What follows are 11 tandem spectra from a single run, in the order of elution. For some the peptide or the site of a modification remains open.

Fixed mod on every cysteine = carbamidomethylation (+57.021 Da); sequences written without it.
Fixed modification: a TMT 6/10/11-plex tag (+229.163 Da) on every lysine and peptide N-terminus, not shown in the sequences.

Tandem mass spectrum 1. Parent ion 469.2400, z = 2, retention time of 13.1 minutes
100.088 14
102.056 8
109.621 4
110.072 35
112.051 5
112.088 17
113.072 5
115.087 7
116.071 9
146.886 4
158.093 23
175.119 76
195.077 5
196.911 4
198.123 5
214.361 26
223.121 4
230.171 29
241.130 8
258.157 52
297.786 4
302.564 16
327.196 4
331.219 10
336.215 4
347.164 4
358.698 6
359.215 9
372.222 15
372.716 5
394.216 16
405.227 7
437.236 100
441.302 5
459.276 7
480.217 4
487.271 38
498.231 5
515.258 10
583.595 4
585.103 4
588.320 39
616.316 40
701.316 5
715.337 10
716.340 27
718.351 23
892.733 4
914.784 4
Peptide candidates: unknown

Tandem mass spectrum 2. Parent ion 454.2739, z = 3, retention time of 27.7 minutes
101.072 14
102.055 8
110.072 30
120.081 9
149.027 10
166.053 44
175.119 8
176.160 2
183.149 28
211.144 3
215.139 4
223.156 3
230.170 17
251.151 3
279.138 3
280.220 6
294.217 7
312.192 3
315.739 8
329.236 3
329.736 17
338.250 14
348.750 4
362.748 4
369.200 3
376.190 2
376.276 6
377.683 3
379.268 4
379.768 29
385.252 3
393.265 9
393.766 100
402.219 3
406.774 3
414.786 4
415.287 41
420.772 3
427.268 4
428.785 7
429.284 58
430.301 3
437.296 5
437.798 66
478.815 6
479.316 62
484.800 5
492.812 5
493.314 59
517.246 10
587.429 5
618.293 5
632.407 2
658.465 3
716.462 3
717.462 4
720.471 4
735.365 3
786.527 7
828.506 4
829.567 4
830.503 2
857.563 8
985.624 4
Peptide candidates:
- KAQAQPIM[Oxidation] [99%]
Error: +3.6 ppm
Matched intensity: 50%
Order taken from the database: none
Peak labels: 101.072 -> Imm-Q; 102.055 -> y1-CH4SO; 166.053 -> y1; 183.149 -> int. PI-CO; 211.144 -> int. PI; 215.139 -> y2-CH4SO; 230.170 -> cleaved tag; 279.138 -> y2; 294.217 -> b1 2+; 312.192 -> y3-CH4SO; 329.736 -> b2 2+; 376.190 -> y3; 385.252 -> b3-NH3 2+; 393.766 -> b3 2+; 420.772 -> b4-NH3 2+; 429.284 -> b4 2+; 484.800 -> b5-NH3 2+; 493.314 -> b5 2+; 587.429 -> b1; 658.465 -> b2; 786.527 -> b3; 829.567 -> a4; 857.563 -> b4; 985.624 -> b5
Probably mixed in: GDDTPLHLAASHGHR (4+, m/z 453.99): 175.119 -> y1; 369.200 -> y3; 402.219 -> b2; 517.246 -> b3; 618.293 -> b4; 735.365 -> y7

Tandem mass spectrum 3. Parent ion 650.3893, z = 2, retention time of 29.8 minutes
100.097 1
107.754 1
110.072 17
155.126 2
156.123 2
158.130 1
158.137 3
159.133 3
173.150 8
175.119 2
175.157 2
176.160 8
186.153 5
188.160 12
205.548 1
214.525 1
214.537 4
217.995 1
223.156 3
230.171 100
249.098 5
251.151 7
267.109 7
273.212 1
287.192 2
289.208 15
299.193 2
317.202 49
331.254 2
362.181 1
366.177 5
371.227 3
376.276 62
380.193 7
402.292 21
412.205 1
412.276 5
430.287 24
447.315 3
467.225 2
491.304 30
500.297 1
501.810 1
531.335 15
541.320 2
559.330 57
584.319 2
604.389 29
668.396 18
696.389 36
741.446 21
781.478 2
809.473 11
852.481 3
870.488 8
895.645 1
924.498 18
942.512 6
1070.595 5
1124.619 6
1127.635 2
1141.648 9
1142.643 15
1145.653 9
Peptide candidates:
- SIEHLDK [99%]
Error: +3.1 ppm
Matched intensity: 82%
Order taken from the database: none
Peak labels: 110.072 -> Imm-H; 223.156 -> int. HL-CO; 230.171 -> cleaved tag; 249.098 -> int. EH-H2O; 251.151 -> int. HL; 267.109 -> int. EH; 289.208 -> a1; 317.202 -> b1; 362.181 -> int. IEH-H2O; 366.177 -> int. HLD; 371.227 -> y4 2+; 376.276 -> y1; 380.193 -> int. IEH; 402.292 -> a2; 412.276 -> b2-H2O; 430.287 -> b2; 491.304 -> y2; 531.335 -> a3; 541.320 -> b3-H2O; 559.330 -> b3; 604.389 -> y3; 668.396 -> a4; 696.389 -> b4; 741.446 -> y4; 781.478 -> a5; 809.473 -> b5; 852.481 -> y5-H2O; 870.488 -> y5; 924.498 -> b6

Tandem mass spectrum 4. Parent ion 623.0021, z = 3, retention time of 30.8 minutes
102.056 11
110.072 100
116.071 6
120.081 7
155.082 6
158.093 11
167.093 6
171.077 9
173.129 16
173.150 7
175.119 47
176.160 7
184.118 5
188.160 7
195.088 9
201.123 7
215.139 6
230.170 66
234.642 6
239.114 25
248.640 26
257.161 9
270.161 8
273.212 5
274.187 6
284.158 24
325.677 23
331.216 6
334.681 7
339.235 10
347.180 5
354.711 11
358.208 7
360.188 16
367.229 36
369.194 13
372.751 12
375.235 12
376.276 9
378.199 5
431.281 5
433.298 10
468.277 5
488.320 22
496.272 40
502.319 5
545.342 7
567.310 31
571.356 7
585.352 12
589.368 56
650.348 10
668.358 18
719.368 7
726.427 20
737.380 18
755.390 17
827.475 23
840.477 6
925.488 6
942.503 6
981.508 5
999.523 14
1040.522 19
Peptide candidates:
- HEATSLGDTHTLTVR [99%]
Error: +2.5 ppm
Matched intensity: 81%
Order taken from the database: none
Peak labels: 102.056 -> Imm-E; 110.072 -> Imm-H; 158.093 -> y1-NH3; 173.129 -> int. SL-CO; 175.119 -> y1; 184.118 -> b1 2+; 201.123 -> int. SL; 215.139 -> int. TL; 230.170 -> cleaved tag; 239.114 -> int. TH; 248.640 -> b2 2+; 257.161 -> y2-NH3; 274.187 -> y2; 284.158 -> b3 2+; 325.677 -> b4-H2O 2+; 334.681 -> b4 2+; 339.235 -> a1; 354.711 -> y6-H2O 2+; 358.208 -> y3-NH3; 367.229 -> b1; 369.194 -> b5-H2O 2+; 375.235 -> y3; 378.199 -> b5 2+; 468.277 -> a2; 488.320 -> y4; 496.272 -> b2; 567.310 -> b3; 571.356 -> y5-H2O; 589.368 -> y5; 650.348 -> b4-H2O; 668.358 -> b4; 726.427 -> y6; 737.380 -> b5-H2O; 755.390 -> b5; 827.475 -> y7; 925.488 -> b7; 942.503 -> y8; 981.508 -> y9-H2O; 999.523 -> y9; 1040.522 -> b8

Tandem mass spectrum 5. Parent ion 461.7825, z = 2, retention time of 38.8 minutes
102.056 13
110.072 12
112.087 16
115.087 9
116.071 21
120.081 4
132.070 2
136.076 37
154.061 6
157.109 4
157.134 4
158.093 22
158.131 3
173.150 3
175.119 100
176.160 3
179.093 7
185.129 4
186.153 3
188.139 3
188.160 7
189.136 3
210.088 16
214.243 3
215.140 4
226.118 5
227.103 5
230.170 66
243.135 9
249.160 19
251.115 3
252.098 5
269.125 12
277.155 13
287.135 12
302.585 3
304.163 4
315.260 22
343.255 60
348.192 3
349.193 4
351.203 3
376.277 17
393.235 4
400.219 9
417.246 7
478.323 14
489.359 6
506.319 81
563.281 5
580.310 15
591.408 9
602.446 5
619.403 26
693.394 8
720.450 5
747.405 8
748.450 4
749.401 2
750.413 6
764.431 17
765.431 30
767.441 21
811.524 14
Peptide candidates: not identified

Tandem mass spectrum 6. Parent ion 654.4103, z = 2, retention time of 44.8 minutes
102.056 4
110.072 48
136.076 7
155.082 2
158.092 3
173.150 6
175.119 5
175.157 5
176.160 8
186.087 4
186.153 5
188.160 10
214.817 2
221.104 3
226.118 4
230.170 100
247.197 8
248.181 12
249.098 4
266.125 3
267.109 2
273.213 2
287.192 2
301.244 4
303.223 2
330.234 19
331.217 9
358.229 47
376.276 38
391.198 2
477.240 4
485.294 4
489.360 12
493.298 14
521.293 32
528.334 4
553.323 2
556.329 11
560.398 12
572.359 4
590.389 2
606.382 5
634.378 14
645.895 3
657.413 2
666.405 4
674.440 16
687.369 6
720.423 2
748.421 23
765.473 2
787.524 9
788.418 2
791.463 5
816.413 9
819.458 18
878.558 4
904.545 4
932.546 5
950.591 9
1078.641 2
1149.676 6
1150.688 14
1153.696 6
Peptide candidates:
- GAYLNALK [80%]
- QYINAIK [15%]
The evidence is split between these peptides.
Peak labels under the best match: 136.076 -> Imm-Y; 158.092 -> int. NA-CO; 186.087 -> int. NA; 230.170 -> cleaved tag; 287.192 -> b1; 330.234 -> a2; 358.229 -> b2; 376.276 -> y1; 391.198 -> int. YLN; 489.360 -> y2; 493.298 -> a3; 521.293 -> b3; 560.398 -> y3; 606.382 -> a4; 634.378 -> b4; 645.895 -> prec-NH3 2+; 657.413 -> y4-NH3; 674.440 -> y4; 720.423 -> a5; 748.421 -> b5; 787.524 -> y5; 791.463 -> a6; 819.458 -> b6; 904.545 -> a7; 932.546 -> b7; 950.591 -> y6
Probably mixed in: TPGAMEHELVLHQLR (3+, m/z 654.03): 175.119 -> y1; 485.294 -> b3; 553.323 -> y4; 556.329 -> b4; 666.405 -> y5; 687.369 -> b5; 765.473 -> y6; 816.413 -> b6; 878.558 -> y7

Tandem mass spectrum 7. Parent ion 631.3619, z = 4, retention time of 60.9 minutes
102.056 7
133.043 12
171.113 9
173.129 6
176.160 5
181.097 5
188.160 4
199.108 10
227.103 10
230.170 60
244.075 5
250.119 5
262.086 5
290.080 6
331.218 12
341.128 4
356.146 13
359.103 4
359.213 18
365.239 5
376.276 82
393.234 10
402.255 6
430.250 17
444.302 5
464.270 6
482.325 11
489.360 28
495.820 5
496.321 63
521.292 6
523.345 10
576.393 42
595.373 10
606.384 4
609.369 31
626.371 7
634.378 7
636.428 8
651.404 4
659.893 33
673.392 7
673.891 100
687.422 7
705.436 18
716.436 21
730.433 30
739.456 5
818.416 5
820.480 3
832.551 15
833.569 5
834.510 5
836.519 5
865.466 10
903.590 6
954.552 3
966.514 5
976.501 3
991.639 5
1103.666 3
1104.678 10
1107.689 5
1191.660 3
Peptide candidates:
- YAGLKPEELPTCESLK [99%]
Error: +4.5 ppm
Matched intensity: 69%
Order taken from the database: P6-E7
Peak labels: 102.056 -> Imm-E; 133.043 -> Imm-C(cam); 171.113 -> int. GL; 181.097 -> int. PT-H2O; 199.108 -> int. PT; 227.103 -> int. PE; 230.170 -> cleaved tag; 244.075 -> int. TC-H2O; 262.086 -> int. TC; 290.080 -> int. CE; 356.146 -> int. PEE; 365.239 -> a1; 376.276 -> y1; 393.234 -> b1; 464.270 -> b2; 489.360 -> y2; 496.321 -> b5 2+; 521.292 -> b3; 576.393 -> y3; 606.384 -> a4; 609.369 -> b7 2+; 634.378 -> b4; 673.891 -> b8 2+; 687.422 -> y4-H2O; 705.436 -> y4; 730.433 -> b9 2+; 820.480 -> b11-H2O 2+; 865.466 -> y5; 966.514 -> y6; 991.639 -> b5
Probably mixed in: EAPVLFK (2+, m/z 631.40): 430.250 -> b2; 523.345 -> y2; 626.371 -> b4; 636.428 -> y3; 739.456 -> b5; 832.551 -> y5; 903.590 -> y6

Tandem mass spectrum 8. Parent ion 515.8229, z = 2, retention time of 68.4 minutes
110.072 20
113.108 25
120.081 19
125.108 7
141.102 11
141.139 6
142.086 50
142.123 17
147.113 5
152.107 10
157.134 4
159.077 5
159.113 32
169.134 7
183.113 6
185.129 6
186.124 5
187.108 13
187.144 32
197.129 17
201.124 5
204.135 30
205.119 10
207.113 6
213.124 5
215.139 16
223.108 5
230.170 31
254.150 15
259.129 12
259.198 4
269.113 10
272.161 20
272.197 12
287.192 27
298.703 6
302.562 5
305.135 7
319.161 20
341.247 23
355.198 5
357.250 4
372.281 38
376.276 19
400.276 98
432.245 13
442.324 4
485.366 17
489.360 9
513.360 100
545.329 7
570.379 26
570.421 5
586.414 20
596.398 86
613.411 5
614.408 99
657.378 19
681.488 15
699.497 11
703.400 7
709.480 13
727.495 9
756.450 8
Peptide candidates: unknown

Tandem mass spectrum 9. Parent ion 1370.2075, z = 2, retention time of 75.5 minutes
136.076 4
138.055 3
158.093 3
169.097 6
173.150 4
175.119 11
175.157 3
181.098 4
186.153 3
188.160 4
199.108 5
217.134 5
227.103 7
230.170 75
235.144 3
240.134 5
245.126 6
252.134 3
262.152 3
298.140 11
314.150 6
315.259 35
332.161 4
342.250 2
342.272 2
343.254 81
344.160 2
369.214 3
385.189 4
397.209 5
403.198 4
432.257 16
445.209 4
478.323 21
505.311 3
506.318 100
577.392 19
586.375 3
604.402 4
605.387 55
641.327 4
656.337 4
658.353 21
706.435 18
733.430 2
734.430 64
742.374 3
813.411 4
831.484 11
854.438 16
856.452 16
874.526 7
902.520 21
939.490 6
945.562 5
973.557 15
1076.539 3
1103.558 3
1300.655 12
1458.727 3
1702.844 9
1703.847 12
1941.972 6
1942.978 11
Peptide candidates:
- LYVEPAAPFSAPTYM[Oxidation]PTPEAVSR [99%]
Error: +6.4 ppm
Matched intensity: 89%
Order taken from the database: P8-M15, P16-T17, P18-E19, A20-V21
Peak labels: 136.076 -> Imm-Y; 158.093 -> y1-NH3; 169.097 -> int. PA; 175.119 -> y1; 181.098 -> int. PT-H2O; 199.108 -> int. PT; 227.103 -> int. EP; 230.170 -> cleaved tag; 240.134 -> int. PAA; 245.126 -> y2-NH3; 262.152 -> y2; 298.140 -> int. EPA; 314.150 -> int. PFS-H2O; 315.259 -> a1; 332.161 -> int. PFS; 343.254 -> b1; 397.209 -> int. VEPA; 403.198 -> int. APFS; 432.257 -> y4; 478.323 -> a2; 506.318 -> b2; 577.392 -> a3; 605.387 -> b3; 641.327 -> y6-NH3; 658.353 -> y6; 706.435 -> a4; 734.430 -> b4; 742.374 -> y7-NH3; 831.484 -> b5; 856.452 -> y8; 874.526 -> a6; 902.520 -> b6; 939.490 -> y9-CH4SO; 945.562 -> a7; 973.557 -> b7; 1300.655 -> y12-CH4SO; 1458.727 -> y14-CH4SO; 1702.844 -> y16-CH4SO; 1703.847 -> y16-CH4SO 13C; 1941.972 -> y19-CH4SO; 1942.978 -> y19-CH4SO 13C

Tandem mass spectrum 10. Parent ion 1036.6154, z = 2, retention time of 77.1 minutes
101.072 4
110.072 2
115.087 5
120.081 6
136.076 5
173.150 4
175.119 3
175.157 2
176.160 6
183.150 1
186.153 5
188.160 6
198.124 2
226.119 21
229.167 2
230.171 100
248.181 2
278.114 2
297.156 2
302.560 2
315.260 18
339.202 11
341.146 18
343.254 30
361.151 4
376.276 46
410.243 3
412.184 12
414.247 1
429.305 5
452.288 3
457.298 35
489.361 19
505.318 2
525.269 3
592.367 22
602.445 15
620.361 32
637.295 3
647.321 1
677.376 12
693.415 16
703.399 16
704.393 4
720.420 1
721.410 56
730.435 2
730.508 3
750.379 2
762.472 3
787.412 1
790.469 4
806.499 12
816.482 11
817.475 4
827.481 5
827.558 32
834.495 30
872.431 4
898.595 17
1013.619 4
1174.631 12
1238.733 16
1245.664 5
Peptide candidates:
- LNYTLPQDAPQLLK [99%]
Error: +3.8 ppm
Matched intensity: 87%
Order taken from the database: P6-Q7
Peak labels: 101.072 -> Imm-Q; 136.076 -> Imm-Y; 198.124 -> int. PQ-CO; 226.119 -> int. PQ; 230.171 -> cleaved tag; 278.114 -> int. NY; 297.156 -> int. APQ; 315.260 -> a1; 339.202 -> int. LPQ; 341.146 -> int. PQD; 343.254 -> b1; 376.276 -> y1; 410.243 -> int. APQL; 412.184 -> int. PQDA; 429.305 -> a2; 452.288 -> int. PQLL; 457.298 -> b2; 489.361 -> y2; 592.367 -> a3; 602.445 -> y3; 620.361 -> b3; 637.295 -> int. PQDAPQ; 693.415 -> a4; 703.399 -> b4-H2O; 721.410 -> b4; 730.508 -> y4; 806.499 -> a5; 816.482 -> b5-H2O; 827.558 -> y5; 834.495 -> b5; 898.595 -> y6; 1013.619 -> y7; 1174.631 -> b8; 1238.733 -> y9; 1245.664 -> b9

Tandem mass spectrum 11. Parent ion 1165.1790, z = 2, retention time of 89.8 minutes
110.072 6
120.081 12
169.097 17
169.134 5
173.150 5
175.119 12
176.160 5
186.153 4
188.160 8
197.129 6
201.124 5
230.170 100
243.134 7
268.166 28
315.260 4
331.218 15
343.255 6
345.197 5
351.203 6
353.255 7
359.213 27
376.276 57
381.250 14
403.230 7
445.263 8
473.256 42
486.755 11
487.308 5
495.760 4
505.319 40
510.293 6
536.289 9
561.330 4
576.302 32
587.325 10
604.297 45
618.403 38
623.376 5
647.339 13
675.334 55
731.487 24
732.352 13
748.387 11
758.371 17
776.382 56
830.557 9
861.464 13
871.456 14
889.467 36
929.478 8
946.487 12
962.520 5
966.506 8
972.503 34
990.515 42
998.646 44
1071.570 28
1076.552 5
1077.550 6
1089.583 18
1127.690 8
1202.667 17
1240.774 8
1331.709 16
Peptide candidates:
- ENMATLTVLEPAVIIEK [99%]
Error: +2.3 ppm
Matched intensity: 82%
Order taken from the database: P11-A12
Peak labels: 169.097 -> int. PA; 201.124 -> int. TV; 230.170 -> cleaved tag; 243.134 -> int. LE; 268.166 -> int. PAV; 331.218 -> a1; 359.213 -> b1; 376.276 -> y1; 381.250 -> int. PAVI; 445.263 -> a2; 473.256 -> b2; 487.308 -> y2-H2O; 505.319 -> y2; 576.302 -> a3; 604.297 -> b3; 618.403 -> y3; 623.376 -> int. PAVIIE; 647.339 -> a4; 675.334 -> b4; 731.487 -> y4; 748.387 -> a5; 758.371 -> b5-H2O; 776.382 -> b5; 830.557 -> y5; 871.456 -> b6-H2O; 889.467 -> b6; 962.520 -> a7; 972.503 -> b7-H2O; 990.515 -> b7; 998.646 -> y7; 1071.570 -> b8-H2O; 1089.583 -> b8; 1127.690 -> y8; 1202.667 -> b9; 1240.774 -> y9; 1331.709 -> b10

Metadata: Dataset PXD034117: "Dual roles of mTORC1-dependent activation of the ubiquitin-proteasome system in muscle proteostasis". The sample under study is from Mus musculus. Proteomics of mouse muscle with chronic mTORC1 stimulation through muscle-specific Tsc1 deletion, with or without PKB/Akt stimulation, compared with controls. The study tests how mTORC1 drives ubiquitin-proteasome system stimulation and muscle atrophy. Sample conditions: material: skeletal muscle. Proteins were subjected to digestion with trypsin. The measurements were made on Q Exactive HF.